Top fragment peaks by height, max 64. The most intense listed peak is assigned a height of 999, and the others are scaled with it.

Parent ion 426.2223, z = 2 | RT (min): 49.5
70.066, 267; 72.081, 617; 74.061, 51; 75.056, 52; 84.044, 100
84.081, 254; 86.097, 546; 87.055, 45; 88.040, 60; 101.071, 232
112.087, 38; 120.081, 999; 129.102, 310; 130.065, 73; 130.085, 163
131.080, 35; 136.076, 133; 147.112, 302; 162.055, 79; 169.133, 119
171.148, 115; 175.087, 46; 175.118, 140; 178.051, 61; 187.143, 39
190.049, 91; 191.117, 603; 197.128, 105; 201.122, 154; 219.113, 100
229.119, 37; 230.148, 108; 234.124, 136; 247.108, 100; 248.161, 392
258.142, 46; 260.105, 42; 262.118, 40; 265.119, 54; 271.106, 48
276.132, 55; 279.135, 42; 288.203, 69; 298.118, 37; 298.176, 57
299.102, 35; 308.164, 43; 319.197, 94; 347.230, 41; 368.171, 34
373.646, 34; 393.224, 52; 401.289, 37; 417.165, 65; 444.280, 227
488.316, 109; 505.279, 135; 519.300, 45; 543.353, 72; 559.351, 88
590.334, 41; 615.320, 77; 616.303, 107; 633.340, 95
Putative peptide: NFAIMQK (prob. 80%); alternatively FNAVC(cam)LK (prob. 10%)
More than one peptide fits the precursor and some of the fragments.
Neutral mass: 850.430 Da
Peak annotations for the first candidate:
imm(F): 120.081
imm(L/I): 86.097
y1-H2O: 129.102
y1: 147.112
imm(K-NH3): 84.081
imm(Q): 101.071
y1-NH3: 130.085
a2: 234.124
imm(Q-NH3): 84.044
y2-NH3: 258.142
a1: 87.055
y4: 519.300
y5: 590.334
b2: 262.118

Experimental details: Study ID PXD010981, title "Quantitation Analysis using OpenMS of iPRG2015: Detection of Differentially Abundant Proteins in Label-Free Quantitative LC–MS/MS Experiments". Biological source: Saccharomyces cerevisiae. Experimental condition: strain: S288c (ATCC 204508); material: tryptic digest of whole cells with spiked-in protein digests; spike-in mixture: sample 1. Cleaved with trypsin. These are HCD spectra acquired on Q Exactive.